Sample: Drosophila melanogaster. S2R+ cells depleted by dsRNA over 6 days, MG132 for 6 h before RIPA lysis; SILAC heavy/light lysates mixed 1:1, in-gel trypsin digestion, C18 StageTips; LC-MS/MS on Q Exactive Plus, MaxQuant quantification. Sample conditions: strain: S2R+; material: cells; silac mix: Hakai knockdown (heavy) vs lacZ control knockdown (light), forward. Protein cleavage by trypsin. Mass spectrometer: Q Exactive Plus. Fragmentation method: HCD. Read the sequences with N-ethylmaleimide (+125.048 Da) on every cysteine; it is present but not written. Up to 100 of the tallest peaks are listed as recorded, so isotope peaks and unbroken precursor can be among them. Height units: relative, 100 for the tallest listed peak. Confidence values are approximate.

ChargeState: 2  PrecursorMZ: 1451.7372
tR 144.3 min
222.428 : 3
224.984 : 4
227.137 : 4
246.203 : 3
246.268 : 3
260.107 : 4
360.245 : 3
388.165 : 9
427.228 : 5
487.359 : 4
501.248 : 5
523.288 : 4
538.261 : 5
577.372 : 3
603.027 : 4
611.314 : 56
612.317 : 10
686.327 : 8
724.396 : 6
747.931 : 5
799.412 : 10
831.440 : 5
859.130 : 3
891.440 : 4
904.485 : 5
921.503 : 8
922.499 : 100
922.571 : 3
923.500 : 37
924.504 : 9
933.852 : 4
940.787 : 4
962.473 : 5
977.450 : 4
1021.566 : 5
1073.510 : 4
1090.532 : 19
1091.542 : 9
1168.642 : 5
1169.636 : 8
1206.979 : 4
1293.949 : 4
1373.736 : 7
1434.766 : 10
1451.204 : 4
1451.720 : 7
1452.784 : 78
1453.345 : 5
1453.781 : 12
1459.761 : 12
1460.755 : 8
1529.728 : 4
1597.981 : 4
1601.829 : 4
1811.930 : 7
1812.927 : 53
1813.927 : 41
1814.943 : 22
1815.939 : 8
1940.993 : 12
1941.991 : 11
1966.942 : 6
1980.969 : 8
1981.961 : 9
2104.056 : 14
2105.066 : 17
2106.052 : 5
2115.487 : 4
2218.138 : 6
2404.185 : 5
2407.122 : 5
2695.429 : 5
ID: MQQLGQIYQPNAASGFFVPTLPSNQR(+10)
Match confidence: high, 99%
Mods: a heavy SILAC label on R26
Error: +4.4 ppm
Taxon: Drosophila melanogaster
Annotation: 922.50 is y8, 611.31 is y5, 1812.93 is y17, 1813.93 is y17 M+1, 923.50 is y8 M+1, 1814.94 is y17 M+2, 1090.53 is b9, 2105.07 is y19 M+1, 2104.06 is y19, 1940.99 is y18, 1459.76 is y13, 1941.99 is y18 M+1, 799.41 is b7, 612.32 is y5 M+1, 1091.54 is b9 M+1, 388.17 is b3, 1981.96 is b18 M+1, 924.50 is y8 M+2, 1815.94 is y17 M+3, 686.33 is b6, 1980.97 is b18, 1460.76 is y13 M+1, 724.40 is y6, 427.23 is y3, 962.47 is b8, 1168.64 is y10, 501.25 is b4, 1021.57 is y9, 904.49 is y8-H2O, 2106.05 is y19 M+2, 1073.51 is b9-NH3, 1601.83 is y15, 260.11 is b2